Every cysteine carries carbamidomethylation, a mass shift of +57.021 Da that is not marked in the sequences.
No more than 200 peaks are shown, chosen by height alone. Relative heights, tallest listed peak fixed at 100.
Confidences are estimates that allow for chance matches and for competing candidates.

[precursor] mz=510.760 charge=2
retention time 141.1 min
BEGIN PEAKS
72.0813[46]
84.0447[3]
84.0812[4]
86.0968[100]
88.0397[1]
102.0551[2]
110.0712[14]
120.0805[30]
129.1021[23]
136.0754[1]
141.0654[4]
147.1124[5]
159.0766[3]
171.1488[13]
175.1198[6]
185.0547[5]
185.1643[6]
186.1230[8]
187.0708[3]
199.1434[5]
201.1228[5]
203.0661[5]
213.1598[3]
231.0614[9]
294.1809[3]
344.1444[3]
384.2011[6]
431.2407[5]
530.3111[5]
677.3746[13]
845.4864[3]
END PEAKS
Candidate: DDLFVHFK [confident, 99%]
Modifications: none
Chemical formula: C49H69N11O13
Peptide ends: one end was not made by the enzyme
Order not shown by the fragments: none
Peak labels: V immonium at 72.08, K-NH3 immonium at 84.08, L/I immonium at 86.10, a(1) at 88.04, H immonium at 110.07, F immonium at 120.08, y(1)-H2O at 129.10, y(1) at 147.11, a(2) at 203.07, b(2) at 231.06, y(2) at 294.18, b(3) at 344.14, FVH internal at 384.20, y(3) at 431.24, y(4) at 530.31, y(5) at 677.37

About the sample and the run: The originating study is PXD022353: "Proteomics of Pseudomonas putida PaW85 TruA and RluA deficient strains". organism=Pseudomonas putida KT2440. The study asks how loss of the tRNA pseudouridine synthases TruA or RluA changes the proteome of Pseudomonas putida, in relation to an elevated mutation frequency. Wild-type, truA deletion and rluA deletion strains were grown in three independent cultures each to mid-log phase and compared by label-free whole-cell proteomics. Experimental condition: strain: PaW85 (KT2440 isogenic); material: whole cells; genotype: wild type; medium: M9 glucose + casamino acids; time: mid-log phase. The proteins underwent trypsin digestion. Instrument | LTQ Orbitrap XL.